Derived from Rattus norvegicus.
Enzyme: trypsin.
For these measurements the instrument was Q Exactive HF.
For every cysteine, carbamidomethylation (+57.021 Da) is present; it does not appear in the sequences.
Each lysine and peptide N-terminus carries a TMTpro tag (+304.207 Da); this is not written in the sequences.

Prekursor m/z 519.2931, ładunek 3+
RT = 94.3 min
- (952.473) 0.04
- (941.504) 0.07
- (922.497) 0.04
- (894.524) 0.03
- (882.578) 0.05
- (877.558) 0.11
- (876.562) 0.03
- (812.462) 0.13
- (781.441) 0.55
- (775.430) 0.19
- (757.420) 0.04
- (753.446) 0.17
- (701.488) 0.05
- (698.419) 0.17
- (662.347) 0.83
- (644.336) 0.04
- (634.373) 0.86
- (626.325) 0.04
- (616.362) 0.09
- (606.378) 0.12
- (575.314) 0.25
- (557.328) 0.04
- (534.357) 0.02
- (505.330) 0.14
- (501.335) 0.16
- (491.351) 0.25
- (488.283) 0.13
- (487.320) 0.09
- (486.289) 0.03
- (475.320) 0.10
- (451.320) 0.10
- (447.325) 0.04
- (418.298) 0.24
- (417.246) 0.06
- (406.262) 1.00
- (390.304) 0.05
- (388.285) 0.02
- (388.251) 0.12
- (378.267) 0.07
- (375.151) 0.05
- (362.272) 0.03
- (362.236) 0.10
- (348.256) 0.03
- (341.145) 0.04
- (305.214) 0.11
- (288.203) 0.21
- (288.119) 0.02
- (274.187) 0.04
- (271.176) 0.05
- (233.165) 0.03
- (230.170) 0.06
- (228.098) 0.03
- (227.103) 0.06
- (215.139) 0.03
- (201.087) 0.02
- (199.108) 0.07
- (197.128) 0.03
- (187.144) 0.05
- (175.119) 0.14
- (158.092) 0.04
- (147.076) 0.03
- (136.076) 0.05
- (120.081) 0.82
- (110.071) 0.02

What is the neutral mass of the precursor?
Mass (neutral) 1554.857 Da, computed as (m/z − 1.00728) × 3.

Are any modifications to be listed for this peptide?
No.

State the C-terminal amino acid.
Arginine, R.

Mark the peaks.
175.119 is y1, 288.203 is y2, 417.246 is y3, 488.283 is y4, 575.314 is y5, 662.347 is y6, 775.430 is y7, 922.497 is y8, 418.298 is b1, 505.330 is b2, 634.373 is b3, 781.441 is b4, 894.524 is b5, 158.092 is y1-NH3, 271.176 is y2-NH3, 644.336 is y6-H2O, 757.420 is y7-H2O, 487.320 is b2-H2O, 616.362 is b3-H2O, 390.304 is a1, 606.378 is a3, 753.446 is a4, 201.087 is internal AE, 288.119 is internal SAE, 375.151 is internal SSAE, 120.081 is Imm-F, 305.214 is cleaved tag

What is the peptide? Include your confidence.
1) LSEFLSSAEIR (near certain)